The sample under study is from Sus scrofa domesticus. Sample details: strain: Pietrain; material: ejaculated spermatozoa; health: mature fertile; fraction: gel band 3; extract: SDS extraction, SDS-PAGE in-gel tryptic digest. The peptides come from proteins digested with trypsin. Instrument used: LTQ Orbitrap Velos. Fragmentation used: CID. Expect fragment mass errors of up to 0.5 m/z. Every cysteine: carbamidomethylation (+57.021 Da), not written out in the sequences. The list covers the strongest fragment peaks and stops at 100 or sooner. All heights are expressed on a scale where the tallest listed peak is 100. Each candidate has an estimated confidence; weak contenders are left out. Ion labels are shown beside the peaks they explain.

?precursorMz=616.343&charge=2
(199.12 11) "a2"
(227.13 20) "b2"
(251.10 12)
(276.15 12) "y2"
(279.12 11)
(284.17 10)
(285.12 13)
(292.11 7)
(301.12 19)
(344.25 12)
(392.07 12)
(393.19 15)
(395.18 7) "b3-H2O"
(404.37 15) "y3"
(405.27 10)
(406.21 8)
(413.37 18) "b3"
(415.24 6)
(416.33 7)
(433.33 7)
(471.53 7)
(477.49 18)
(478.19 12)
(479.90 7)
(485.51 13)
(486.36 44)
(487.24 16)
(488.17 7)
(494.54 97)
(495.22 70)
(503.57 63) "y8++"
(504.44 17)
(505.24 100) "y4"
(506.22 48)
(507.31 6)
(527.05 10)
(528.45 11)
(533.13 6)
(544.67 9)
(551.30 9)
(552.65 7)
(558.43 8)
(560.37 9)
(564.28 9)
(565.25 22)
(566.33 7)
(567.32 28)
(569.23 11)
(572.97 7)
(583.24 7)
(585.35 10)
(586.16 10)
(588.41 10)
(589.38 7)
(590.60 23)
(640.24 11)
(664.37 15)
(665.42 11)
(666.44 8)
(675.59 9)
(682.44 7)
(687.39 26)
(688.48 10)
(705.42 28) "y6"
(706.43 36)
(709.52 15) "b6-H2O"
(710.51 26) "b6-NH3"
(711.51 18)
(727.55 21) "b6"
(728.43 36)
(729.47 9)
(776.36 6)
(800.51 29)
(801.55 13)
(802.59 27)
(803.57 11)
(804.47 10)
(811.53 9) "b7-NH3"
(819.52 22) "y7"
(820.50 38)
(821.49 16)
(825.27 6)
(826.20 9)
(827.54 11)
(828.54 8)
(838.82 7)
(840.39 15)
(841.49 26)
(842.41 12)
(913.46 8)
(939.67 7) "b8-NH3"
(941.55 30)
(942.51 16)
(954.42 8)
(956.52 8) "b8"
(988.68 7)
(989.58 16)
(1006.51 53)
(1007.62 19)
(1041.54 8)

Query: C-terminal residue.
That is arginine (R).

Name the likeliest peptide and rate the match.
LLWNTVTQTR 99%

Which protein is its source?
ABC transporter domain-containing protein (A0A8D0TL81), residues 1524 to 1533; number of other genes with the same peptide: 14.

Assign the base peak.
Peak at m/z 505.24, assigned y4: the last 4 residues (TQTR), charge 1+.

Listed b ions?
b2, b3, b6 and b8.

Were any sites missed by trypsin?
None.